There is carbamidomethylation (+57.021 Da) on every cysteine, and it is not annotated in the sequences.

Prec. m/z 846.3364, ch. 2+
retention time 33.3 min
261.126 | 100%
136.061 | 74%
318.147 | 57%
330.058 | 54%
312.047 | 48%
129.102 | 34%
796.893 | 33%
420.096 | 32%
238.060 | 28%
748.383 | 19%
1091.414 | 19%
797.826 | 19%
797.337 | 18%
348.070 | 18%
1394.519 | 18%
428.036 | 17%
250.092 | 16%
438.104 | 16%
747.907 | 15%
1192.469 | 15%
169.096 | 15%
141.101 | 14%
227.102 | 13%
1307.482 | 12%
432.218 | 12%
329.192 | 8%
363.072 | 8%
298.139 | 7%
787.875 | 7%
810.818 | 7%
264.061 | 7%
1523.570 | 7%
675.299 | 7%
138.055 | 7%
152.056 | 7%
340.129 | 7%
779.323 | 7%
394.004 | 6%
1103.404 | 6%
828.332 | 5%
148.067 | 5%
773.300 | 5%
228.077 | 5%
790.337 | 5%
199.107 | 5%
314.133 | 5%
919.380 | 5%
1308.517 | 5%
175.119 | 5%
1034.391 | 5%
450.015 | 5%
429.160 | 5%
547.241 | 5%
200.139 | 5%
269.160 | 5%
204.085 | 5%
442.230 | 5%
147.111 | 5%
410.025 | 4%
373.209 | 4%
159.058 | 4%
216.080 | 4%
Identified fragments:
- 175.119: y1
- 432.218: y3
- 547.241: y4
- 675.299: y5
- 790.337: y6
- 919.380: y7
- 1034.391: y8
- 1091.414: y9
- 1192.469: y10
- 1307.482: y11
- 1394.519: y12
- 1523.570: y13
- 810.818: y14^2
- 169.096: b2
- 298.139: b3
- 773.300: b8
- 141.101: a2
Proposed peptides: {"APESDTGDEDQDQER": "99%"}
Calculated mass: 1690.6554 Da; Bond coverage: 13 of 14; Order taken from the database: Q13-E14

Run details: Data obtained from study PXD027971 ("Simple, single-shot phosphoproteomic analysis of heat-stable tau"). Organisms in this study: Macaca mulatta and Rattus norvegicus. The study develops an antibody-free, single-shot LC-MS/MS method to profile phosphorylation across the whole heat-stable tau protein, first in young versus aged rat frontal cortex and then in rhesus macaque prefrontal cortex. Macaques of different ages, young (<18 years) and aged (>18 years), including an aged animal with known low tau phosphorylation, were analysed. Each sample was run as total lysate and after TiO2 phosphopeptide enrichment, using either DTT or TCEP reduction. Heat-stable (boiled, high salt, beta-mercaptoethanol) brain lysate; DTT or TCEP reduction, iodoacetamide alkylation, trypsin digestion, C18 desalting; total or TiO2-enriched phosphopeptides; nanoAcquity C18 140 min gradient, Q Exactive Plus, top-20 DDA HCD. The sample: material: dorsolateral prefrontal cortex; time: 28.6 years of age; age group: aged; extract: heat-stable fraction, TiO2 phosphopeptide enrichment. The proteins were cleaved with trypsin.